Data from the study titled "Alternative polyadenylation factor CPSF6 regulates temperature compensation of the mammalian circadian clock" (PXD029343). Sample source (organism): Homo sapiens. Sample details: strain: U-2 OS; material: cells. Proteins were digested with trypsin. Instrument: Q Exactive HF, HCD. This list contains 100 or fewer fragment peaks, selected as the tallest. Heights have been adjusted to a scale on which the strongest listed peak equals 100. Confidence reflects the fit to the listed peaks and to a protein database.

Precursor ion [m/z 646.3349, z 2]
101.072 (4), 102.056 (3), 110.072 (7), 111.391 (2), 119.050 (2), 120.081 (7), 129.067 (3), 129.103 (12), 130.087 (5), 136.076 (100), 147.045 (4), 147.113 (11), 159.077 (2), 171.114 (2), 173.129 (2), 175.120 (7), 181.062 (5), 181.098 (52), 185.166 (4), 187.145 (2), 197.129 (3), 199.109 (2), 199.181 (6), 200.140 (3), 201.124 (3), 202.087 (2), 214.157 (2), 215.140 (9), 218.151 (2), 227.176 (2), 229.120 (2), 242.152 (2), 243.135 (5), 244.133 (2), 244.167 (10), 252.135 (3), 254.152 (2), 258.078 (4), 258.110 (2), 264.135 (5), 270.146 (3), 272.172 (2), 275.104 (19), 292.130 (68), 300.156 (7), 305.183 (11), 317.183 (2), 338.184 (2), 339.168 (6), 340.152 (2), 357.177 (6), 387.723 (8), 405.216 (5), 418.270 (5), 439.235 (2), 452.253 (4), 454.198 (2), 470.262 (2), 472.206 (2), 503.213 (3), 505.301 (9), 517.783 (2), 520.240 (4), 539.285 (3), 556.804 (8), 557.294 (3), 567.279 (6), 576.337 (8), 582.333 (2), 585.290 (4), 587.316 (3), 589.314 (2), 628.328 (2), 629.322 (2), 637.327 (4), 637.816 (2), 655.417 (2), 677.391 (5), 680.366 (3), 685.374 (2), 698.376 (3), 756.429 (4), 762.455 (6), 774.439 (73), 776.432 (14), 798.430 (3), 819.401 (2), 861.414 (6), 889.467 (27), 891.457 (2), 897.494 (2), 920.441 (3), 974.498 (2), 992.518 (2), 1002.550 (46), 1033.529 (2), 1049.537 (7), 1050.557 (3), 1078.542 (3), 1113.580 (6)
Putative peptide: LEGTDPEVLYR
Probability: 99%
Modified residues: none | Precursor error: +7.5 ppm | Matched intensity: 22% | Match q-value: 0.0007 | Organism: Homo sapiens | Order taken from the database: L1-E2, P6-L9
What each peak is: 175.120: y1 +R, 338.184: y2 +Y, 776.432: y6, 891.457: y7 +D, 992.518: y8 +T, 1049.537: y9 +G, 243.135: b2 +LE, 300.156: b3 +G, 974.498: y8-H2O, 215.140: a2, 637.327: prec-H2O^2+, 637.816: prec-NH3^2+, 102.056: E immonium, 136.076: Y immonium